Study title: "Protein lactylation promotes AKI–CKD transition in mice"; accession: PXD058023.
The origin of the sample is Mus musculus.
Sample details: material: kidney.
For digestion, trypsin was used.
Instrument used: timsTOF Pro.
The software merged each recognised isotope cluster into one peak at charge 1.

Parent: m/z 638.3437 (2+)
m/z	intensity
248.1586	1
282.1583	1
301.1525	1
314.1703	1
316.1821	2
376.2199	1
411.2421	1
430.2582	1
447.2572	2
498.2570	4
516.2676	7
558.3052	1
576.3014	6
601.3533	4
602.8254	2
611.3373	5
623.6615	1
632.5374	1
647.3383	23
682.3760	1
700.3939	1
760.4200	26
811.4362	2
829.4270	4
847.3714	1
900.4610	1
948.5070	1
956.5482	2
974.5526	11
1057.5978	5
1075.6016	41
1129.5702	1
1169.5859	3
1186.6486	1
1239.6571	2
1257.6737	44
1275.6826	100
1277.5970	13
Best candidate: AETK[hydroxyisobutyryl]LAEAQTK
Reliability: fairly high, 90%
Mods: hydroxyisobutyrylation on K4
Elemental formula: C54H94N14O21
Monoisotopic mass: 1274.6718 Da
Mass error: +0.8 ppm
Cleavages seen: 10 of 10
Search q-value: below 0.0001
Species: Mus musculus
Measured neutral mass: 1274.673 Da
Order taken from the database: none
Annotated peaks: 248.1586: y2; 376.2199: y3; 447.2572: y4; 576.3014: y5; 647.3383: y6; 760.4200: y7; 974.5526: y8; 1075.6016: y9; 602.8254: y10 2+; 516.2676: b4; 700.3939: b6; 829.4270: b7; 900.4610: b8; 1129.5702: b10; 956.5482: y8-H2O; 1057.5978: y9-H2O; 498.2570: b4-H2O; 611.3373: b5-H2O; 682.3760: b6-H2O; 1275.6826: prec; 301.1525: internal AQT; 314.1703: internal LAE